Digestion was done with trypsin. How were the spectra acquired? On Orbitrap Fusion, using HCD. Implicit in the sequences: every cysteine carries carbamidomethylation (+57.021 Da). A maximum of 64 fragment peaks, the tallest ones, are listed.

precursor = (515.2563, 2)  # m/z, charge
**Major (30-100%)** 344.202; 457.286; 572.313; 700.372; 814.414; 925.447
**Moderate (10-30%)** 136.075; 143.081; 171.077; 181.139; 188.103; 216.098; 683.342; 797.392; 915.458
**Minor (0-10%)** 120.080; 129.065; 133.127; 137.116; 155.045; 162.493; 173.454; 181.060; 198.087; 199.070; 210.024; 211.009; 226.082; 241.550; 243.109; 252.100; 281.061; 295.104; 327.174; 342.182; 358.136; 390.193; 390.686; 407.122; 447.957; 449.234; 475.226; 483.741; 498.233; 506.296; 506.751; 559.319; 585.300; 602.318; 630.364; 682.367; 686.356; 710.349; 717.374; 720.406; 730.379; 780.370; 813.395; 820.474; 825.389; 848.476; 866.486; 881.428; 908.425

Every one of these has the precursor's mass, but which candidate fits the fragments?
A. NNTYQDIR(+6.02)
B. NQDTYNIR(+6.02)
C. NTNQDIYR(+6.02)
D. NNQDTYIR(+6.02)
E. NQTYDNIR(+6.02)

Option C: NTNQDIYR(+6.02).

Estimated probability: 99%
What each peak is:
181.14 → y1 +R(+6.02)
344.20 → y2 +Y
457.29 → y3 +I
572.31 → y4 +D
700.37 → y5 +Q
814.41 → y6 +N
915.46 → y7 +T
216.10 → b2 +NT
327.17 → y2-17
682.37 → y5-18
683.34 → y5-17
797.39 → y6-17
449.23 → y7-18(2+)
198.09 → b2-18
199.07 → b2-17
188.10 → a2
243.11 → internal-NQ
358.14 → internal-NQD
136.08 → imm. Y